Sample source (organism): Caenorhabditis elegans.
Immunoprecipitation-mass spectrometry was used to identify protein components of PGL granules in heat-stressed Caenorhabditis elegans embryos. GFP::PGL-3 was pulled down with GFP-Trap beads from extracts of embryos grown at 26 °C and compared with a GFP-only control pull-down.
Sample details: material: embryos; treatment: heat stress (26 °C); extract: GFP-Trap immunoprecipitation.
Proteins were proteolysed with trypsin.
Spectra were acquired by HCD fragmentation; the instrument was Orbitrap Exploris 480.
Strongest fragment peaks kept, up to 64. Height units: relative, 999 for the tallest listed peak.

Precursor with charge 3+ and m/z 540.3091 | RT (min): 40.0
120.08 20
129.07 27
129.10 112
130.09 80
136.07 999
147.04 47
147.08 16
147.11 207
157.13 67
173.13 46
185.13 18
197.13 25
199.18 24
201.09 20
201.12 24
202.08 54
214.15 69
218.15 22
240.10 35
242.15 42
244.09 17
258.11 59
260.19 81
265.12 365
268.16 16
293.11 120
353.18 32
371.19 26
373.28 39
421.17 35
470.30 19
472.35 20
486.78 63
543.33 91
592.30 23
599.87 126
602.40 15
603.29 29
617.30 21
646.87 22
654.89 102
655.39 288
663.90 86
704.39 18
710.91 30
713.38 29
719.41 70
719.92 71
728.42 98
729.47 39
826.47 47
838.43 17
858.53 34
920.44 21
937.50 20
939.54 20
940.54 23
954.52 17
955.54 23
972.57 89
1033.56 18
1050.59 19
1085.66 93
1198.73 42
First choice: YEQLLNEKEVLLK
Confidence in the match: 99%
PTMs: none | Molecular formula: C74H123N17O23 | Theoretical neutral mass: 1617.8978 Da | Mass error: +4.7 ppm | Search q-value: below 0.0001 | Species: Caenorhabditis elegans | Precursor neutral mass: 1617.905 Da
Assignments: [(129.10, "y1-H2O"), (130.09, "y1-NH3"), (136.07, "imm(Y)"), (147.11, "y1"), (214.15, "int QL-CO"), (240.10, "int EQ-H2O"), (242.15, "int QL"), (244.09, "int NE"), (258.11, "int EQ"), (260.19, "y2"), (265.12, "a2"), (293.11, "b2"), (353.18, "int EQL-H2O"), (371.19, "int EQL"), (373.28, "y3"), (421.17, "b3"), (472.35, "y4"), (486.78, "y8++"), (543.33, "y9++"), (599.87, "y10++"), (654.89, "y11-H2O++"), (655.39, "y11-NH3++"), (663.90, "y11++"), (719.41, "y12-H2O++"), (719.92, "y12-H2O++ 13C"), (728.42, "y12++"), (858.53, "y7"), (955.54, "y8-NH3"), (972.57, "y8"), (1085.66, "y9"), (1198.73, "y10")]